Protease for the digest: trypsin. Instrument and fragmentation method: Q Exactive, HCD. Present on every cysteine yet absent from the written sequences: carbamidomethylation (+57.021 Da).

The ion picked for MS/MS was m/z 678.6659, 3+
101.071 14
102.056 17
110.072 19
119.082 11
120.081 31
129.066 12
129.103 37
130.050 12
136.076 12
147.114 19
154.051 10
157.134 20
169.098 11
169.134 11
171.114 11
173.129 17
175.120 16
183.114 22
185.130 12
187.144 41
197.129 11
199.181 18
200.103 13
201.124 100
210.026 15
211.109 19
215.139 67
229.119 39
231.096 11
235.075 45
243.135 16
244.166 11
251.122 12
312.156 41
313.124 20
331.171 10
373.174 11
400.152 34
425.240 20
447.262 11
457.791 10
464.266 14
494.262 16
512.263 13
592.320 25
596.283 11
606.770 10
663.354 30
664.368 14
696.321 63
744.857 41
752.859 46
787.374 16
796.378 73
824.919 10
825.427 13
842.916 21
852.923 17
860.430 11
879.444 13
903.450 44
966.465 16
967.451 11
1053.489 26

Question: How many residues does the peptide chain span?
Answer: Length: 21 residues.

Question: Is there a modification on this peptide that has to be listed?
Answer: Negative.

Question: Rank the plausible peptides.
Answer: EVTLSLGSGHSSSEAGAAAFR, 0.99

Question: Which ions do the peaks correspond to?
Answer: 101.071 = internal-AG-CO; 102.056 = a(1); 110.072 = Imm-H; 120.081 = Imm-F; 129.066 = internal-AG; 171.114 = internal-LG; 175.120 = y(1); 187.144 = internal-TL-CO; 197.129 = internal-TL-H2O; 200.103 = internal-AGA; 201.124 = a(2); 211.109 = b(2)-H2O; 215.139 = internal-TL; 229.119 = b(2); 312.156 = b(3)-H2O; 425.240 = b(4)-H2O; 464.266 = y(4); 512.263 = b(5)-H2O; 592.320 = y(6); 663.354 = y(7); 696.321 = y(15)^2; 752.859 = y(16)^2; 787.374 = y(17)-H2O^2; 796.378 = y(17)^2; 852.923 = y(18)^2; 879.444 = y(9); 903.450 = y(19)^2; 966.465 = y(10); 1053.489 = y(11)

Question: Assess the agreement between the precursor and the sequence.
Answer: The m/z should be 678.6677 in theory, so the error is -2.7 ppm.

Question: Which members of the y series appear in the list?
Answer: y1, y4, y6, y7, y9, y10, y11, y15, y16, y17, y18 and y19.

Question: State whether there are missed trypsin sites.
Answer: No, none.

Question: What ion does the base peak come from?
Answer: The peak at m/z 201.124 belongs to a(2), i.e. the first 2 residues (EV), charge 1+, minus CO.